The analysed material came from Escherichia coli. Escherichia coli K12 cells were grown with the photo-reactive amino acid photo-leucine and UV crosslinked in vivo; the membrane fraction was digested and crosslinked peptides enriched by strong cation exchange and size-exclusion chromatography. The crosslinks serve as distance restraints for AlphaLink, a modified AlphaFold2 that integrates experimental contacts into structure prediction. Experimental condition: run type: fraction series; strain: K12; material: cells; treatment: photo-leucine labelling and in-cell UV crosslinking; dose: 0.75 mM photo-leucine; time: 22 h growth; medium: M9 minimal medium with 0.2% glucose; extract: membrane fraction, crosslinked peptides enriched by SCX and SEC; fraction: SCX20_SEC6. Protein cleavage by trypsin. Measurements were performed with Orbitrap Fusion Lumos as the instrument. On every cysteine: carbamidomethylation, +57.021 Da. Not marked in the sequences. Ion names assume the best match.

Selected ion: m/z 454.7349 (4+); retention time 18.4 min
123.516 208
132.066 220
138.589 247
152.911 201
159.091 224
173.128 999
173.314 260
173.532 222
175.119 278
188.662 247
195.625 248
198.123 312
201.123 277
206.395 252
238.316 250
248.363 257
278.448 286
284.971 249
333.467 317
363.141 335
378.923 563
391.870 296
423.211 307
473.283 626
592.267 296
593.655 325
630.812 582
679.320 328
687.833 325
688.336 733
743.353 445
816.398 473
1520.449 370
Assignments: y1 +R at 175.12, y5 at 473.28, y8 +DNN at 816.40, y12^2+ at 630.81, y14^2+ +GG at 687.83, b2 +LS at 201.12, y14-17^2+ at 679.32, y15-17^2+ at 743.35, a2 at 173.13
Best hit: LSIQGGHLGHDNNGGIAR
Estimated confidence: fairly high
Modified residues: none; Calculated monoisotopic mass: 1814.9136 Da; Intensity explained: 37%; Backbone bonds with an ion: 6 of 17; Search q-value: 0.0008; Taxon: Escherichia coli; Measured neutral mass: 1814.910 Da; Residues the ladder does not order: L1-S2, I3-Q4, H7-H10, D11-N13, G14-A17